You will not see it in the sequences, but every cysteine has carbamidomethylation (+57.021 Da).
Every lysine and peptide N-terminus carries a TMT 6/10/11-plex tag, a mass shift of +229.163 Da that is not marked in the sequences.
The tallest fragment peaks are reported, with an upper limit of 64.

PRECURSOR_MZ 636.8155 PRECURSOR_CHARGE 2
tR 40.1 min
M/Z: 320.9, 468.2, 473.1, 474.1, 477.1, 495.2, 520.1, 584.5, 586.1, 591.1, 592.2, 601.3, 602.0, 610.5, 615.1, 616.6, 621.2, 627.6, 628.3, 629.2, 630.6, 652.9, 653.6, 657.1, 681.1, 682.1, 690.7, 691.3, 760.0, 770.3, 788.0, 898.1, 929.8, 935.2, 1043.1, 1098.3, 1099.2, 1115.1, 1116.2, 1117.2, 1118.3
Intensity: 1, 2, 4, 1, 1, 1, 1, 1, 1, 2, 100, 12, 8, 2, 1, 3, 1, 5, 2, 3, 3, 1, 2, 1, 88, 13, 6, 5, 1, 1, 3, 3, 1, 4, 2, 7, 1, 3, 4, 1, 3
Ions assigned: 592.2 -> b3, 627.6 -> parent-H2O(2+), 681.1 -> y5, 682.1 -> y5 13C, 788.0 -> b5, 935.2 -> b6, 1098.3 -> b7, 1099.2 -> b7 13C
Peptide: SCDPVFYR (0.99)
PTMs: only the fixed ones
Formula: C54[13C]4H86N13[15N]O16S
Mass error: -0.6 ppm
Cleavages seen: 4 of 7
Measured neutral mass: 1271.616 Da

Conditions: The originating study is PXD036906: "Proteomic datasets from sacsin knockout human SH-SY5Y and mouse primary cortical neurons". The sample comes from Mus musculus. Protein digestion was performed with trypsin. Fragmentation = CID. Fragment masses are of low resolution, good to about 0.5 m/z.